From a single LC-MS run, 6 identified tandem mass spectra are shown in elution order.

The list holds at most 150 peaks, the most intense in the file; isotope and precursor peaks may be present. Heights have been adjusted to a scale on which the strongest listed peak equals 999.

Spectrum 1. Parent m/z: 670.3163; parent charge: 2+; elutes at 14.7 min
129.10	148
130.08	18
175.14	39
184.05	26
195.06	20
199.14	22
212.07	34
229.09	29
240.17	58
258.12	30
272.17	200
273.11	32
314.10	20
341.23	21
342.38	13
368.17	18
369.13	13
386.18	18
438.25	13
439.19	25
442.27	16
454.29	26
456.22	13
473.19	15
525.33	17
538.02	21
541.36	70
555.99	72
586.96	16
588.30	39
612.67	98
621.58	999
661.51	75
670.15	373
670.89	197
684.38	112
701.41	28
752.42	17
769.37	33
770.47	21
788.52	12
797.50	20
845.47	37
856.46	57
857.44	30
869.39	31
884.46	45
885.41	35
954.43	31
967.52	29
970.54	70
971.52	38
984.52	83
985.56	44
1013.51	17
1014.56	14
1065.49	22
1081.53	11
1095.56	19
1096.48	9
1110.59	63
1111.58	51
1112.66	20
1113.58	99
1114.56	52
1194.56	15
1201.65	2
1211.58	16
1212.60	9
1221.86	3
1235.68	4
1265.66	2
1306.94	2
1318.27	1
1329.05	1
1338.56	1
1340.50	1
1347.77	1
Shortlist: {"QEQEAGEGAAPPR": "strong"}
Molecular formula: C54H86N18O22
Error: +1.2 ppm
Intensity explained: 10%
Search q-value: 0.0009
Taxon: Mus musculus
Residues the ladder does not order: Q1-E2, Q3-P11
Fragment ions: y1 at 175.14 | b2-H2O at 240.17 | b2 at 258.12 | y2 at 272.17 | p-H2O++ at 661.51 | y11-NH3 at 1065.49

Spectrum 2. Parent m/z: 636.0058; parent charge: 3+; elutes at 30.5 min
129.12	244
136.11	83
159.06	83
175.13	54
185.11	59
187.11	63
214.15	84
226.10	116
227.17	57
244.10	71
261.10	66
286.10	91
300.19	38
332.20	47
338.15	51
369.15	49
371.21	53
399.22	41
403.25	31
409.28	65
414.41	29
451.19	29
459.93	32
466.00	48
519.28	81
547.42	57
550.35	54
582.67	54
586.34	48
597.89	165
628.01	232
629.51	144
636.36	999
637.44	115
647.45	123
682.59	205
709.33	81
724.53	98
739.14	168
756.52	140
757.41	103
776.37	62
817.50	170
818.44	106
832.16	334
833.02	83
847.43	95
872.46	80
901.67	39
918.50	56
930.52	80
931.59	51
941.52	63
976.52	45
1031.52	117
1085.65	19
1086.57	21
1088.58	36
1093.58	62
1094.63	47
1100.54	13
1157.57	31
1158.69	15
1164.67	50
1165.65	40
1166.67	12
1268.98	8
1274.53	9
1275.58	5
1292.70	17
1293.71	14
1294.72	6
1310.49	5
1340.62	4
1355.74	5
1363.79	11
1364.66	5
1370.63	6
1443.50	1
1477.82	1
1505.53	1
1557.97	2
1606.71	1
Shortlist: {"DKGEIAQAYIGLKETNR": "very strong"}
Molecular formula: C82H136N24O28
Error: -0.0 ppm
Intensity explained: 40%
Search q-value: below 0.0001
Taxon: Mus musculus
Residues the ladder does not order: G3-E4, G11-L12, E14-N16
Fragment ions: immonium Y at 136.11 | y1 at 175.13 | b2-H2O at 226.10 | b2 at 244.10 | y7++ at 409.28 | y8++ at 466.00 | y4 at 519.28 | y9++ at 547.42 | y10++ at 582.67 | a6 at 586.34 | y16+++ at 597.89 | y5 at 647.45 | y12++ at 682.59 | b7-H2O at 724.53 | y13++ at 739.14 | y7 at 817.50 | y7 isotope at 818.44 | y15++ at 832.16 | y8 at 930.52 | y8 isotope at 931.59 | b9 at 976.52 | y9 at 1093.58 | y9 isotope at 1094.63 | y10 at 1164.67 | y10 isotope at 1165.65 | y11-H2O at 1274.53 | y11-H2O isotope at 1275.58 | y11 at 1292.70 | y11 isotope at 1293.71 | y12 at 1363.79 | y12 isotope at 1364.66

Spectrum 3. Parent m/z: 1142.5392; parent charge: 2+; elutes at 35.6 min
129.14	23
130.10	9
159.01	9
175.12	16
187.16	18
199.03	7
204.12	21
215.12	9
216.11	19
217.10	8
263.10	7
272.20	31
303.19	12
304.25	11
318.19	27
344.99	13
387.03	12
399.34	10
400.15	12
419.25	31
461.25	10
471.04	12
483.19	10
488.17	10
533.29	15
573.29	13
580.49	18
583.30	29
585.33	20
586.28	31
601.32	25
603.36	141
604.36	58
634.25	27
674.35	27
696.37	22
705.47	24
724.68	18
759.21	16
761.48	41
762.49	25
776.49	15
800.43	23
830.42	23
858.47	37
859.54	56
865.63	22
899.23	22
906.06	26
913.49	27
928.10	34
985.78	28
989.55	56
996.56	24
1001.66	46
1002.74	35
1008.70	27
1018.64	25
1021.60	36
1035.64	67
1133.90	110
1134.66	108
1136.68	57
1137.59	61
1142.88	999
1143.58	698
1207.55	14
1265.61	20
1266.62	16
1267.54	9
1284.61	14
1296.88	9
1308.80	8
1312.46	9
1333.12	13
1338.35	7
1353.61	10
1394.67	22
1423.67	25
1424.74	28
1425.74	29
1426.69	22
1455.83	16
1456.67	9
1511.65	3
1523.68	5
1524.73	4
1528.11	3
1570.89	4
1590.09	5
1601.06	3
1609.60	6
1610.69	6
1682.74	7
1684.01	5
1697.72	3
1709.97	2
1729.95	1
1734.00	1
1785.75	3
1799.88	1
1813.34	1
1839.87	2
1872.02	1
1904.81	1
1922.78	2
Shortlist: {"TLTDGLLDGNHEQESAPSTNGK": "very strong"}
Molecular formula: C93H150N28O39
Error: +1.0 ppm
Intensity explained: 24%
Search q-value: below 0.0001
Taxon: Mus musculus
Residues the ladder does not order: T1-L2, T3-G5, G9-N10, P17-S18, G21-K22
Fragment ions: y1-H2O at 129.14 | y2 at 204.12 | b2 at 215.12 | y3 at 318.19 | y4 at 419.25 | b5 at 488.17 | a6 at 573.29 | b6-H2O at 583.30 | y6-H2O at 585.33 | y6-NH3 at 586.28 | b6 at 601.32 | y6 at 603.36 | y6 isotope at 604.36 | y7 at 674.35 | b7-H2O at 696.37 | y8 at 761.48 | y8 isotope at 762.49 | a9 at 858.47 | y17++ at 899.23 | y10 at 1018.64 | y20++ at 1035.64 | p-H2O++ at 1133.90 | b11 at 1137.59 | y12 at 1284.61 | b13 at 1394.67 | y14 at 1455.83 | y14 isotope at 1456.67 | b14 at 1523.68 | b14 isotope at 1524.73 | y15 at 1570.89 | y16 at 1684.01

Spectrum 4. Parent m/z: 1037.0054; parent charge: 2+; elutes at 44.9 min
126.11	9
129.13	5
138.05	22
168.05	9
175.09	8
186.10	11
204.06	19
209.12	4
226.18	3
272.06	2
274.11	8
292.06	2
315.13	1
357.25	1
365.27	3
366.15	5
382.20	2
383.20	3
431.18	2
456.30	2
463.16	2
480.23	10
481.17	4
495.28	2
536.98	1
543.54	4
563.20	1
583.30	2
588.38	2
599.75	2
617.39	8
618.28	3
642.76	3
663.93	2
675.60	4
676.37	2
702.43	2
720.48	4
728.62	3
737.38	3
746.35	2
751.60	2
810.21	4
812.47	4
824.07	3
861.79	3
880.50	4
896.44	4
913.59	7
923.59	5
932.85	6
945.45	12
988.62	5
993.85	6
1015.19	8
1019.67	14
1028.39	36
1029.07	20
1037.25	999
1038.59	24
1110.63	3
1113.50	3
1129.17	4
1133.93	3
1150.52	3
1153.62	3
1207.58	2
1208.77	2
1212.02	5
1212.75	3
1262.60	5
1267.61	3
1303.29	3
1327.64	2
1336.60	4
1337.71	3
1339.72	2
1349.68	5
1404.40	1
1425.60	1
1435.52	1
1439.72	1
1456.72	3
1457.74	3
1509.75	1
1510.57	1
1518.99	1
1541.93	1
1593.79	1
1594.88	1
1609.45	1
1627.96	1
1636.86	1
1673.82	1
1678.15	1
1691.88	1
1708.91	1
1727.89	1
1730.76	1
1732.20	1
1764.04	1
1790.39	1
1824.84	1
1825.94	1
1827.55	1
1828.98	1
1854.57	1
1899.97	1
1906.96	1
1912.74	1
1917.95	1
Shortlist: {"AHRDGTVWQLYEWQQR": "very strong"}
Molecular formula: C93H133N29O26
Error: -0.7 ppm
Intensity explained: 8%
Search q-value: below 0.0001
Taxon: Mus musculus
Residues the ladder does not order: A1-H2, G5-V7, Q9-Y11
Fragment ions: y1 at 175.09 | b2 at 209.12 | b3 at 365.27 | y3 at 431.18 | b4-NH3 at 463.16 | b4 at 480.23 | b4 isotope at 481.17 | y4 at 617.39 | y4 isotope at 618.28 | b7-NH3 at 720.48 | b7 at 737.38 | y5 at 746.35 | b8 at 923.59 | y14++ at 932.85 | p-H2O++ at 1028.39 | y8 at 1150.52 | b11 at 1327.64 | y9 at 1336.60 | y9 isotope at 1337.71 | b12-NH3 at 1439.72 | b12 at 1456.72 | b12 isotope at 1457.74 | y12 at 1593.79 | y12 isotope at 1594.88 | y13 at 1708.91

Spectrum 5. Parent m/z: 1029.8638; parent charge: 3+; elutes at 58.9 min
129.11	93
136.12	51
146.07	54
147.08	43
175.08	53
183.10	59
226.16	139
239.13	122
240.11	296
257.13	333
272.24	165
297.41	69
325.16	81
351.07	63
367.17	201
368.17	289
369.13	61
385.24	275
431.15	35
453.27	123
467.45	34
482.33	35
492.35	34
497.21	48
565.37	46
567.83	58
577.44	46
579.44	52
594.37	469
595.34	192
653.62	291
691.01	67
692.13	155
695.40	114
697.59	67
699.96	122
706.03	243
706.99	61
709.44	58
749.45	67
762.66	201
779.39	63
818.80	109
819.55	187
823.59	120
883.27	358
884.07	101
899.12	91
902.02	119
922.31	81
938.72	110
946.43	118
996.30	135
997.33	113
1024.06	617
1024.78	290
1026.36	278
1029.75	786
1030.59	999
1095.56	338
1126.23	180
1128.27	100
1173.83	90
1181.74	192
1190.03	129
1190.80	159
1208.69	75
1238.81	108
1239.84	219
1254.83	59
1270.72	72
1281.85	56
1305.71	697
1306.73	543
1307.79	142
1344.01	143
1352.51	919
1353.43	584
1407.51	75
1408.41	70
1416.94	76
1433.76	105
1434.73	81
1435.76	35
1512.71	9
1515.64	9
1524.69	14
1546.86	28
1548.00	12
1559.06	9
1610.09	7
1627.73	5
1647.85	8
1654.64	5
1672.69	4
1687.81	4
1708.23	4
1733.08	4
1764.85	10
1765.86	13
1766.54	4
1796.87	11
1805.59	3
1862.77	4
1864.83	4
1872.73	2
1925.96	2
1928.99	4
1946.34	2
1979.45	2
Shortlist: {"QQQPQVQYYQHLLQPIGSQQTPPQPR": "very strong"}
Molecular formula: C137H211N41O41
Error: +0.3 ppm
Intensity explained: 52%
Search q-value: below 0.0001
Taxon: Mus musculus
Residues the ladder does not order: Y8-Q10, H11-L12, G17-Q19, P23-Q24
Fragment ions: b2++ at 129.11 | immonium Y at 136.12 | y1 at 175.08 | b2-H2O at 239.13 | b2-NH3 at 240.11 | b2 at 257.13 | y2 at 272.24 | b3-H2O at 367.17 | b3-NH3 at 368.17 | b3-NH3 isotope at 369.13 | b3 at 385.24 | b4 at 482.33 | y4 at 497.21 | y5-NH3 at 577.44 | y5 at 594.37 | y5 isotope at 595.34 | y12++ at 653.62 | y6 at 695.40 | b11-H2O++ at 706.03 | b6 at 709.44 | y7 at 823.59 | y16++ at 899.12 | y23+++ at 902.02 | p-H2O+++ at 1024.06 | y10 at 1095.56 | y19++ at 1126.23 | y20++ at 1190.03 | y11 at 1208.69 | b21-H2O++ at 1238.81 | y21++ at 1239.84 | y12 at 1305.71 | y12 isotope at 1306.73 | y23++ at 1352.51 | y13 at 1433.76 | y13 isotope at 1434.73 | y14 at 1546.86 | y14 isotope at 1548.00

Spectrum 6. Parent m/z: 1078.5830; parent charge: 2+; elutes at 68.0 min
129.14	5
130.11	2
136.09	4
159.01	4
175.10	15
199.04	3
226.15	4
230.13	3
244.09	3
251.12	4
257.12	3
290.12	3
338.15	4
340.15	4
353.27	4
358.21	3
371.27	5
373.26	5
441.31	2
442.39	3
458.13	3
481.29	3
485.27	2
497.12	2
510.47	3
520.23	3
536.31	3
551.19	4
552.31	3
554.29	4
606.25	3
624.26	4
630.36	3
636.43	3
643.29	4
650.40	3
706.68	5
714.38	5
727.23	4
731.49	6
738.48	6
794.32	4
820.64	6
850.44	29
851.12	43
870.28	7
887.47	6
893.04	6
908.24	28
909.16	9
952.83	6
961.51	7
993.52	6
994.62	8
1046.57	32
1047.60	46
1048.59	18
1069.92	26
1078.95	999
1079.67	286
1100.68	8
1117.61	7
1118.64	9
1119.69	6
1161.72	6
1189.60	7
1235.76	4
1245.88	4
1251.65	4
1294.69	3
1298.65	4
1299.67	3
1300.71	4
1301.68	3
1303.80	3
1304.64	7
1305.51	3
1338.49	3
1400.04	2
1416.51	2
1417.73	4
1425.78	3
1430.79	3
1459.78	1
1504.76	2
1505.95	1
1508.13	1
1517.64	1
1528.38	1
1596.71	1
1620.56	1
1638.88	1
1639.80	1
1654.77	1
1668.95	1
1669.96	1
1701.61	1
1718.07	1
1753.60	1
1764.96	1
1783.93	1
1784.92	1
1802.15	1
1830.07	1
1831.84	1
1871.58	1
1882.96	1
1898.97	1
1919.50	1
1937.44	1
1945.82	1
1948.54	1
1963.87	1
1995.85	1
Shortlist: {"LLDDNRELLITETQEVVR": "very strong"}
Molecular formula: C92H158N26O33
Error: +1.4 ppm
Intensity explained: 9%
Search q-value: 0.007
Taxon: Mus musculus
Residues the ladder does not order: L1-D3, N5-R6, T11-E12, Q14-E15
Fragment ions: y1 at 175.10 | a2 at 199.04 | y2-NH3 at 257.12 | y3 at 373.26 | y4-NH3 at 485.27 | b5-NH3 at 554.29 | y5 at 630.36 | y12-H2O++ at 706.68 | y6-NH3 at 714.38 | b6 at 727.23 | y6 at 731.49 | y14++ at 850.44 | y15++ at 908.24 | y8 at 961.51 | p-H2O++ at 1069.92 | y11 at 1300.71 | y11 isotope at 1301.68 | b12 at 1425.78 | b15 at 1783.93 | b15 isotope at 1784.92 | b16 at 1882.96

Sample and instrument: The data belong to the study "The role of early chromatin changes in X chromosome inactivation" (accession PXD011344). In terms of species, the sample is from Mus musculus. The study examines the order of chromatin and transcription changes during X chromosome loss of activity, induced by doxycycline-driven Xist expression in female mouse embryonic stem cells. To find HDAC3 interaction partners, anti-FLAG immunoprecipitations from endogenously 3xFLAG-tagged HDAC3 cells were compared with untagged parental cells by label-free mass spectrometry, in five replicates each. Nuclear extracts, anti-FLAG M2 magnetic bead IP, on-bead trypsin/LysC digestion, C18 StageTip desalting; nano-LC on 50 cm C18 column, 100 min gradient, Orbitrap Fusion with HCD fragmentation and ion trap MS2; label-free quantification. Experimental condition: strain: TX1072 female embryonic stem cell line or derived clone; material: embryonic stem cell nuclear extract; extract: anti-FLAG immunoprecipitation, on-bead digest. Digestion was done with trypsin. Acquisition: HCD on Orbitrap Fusion. Low-resolution MS/MS; allow 0.5 m/z on fragment masses.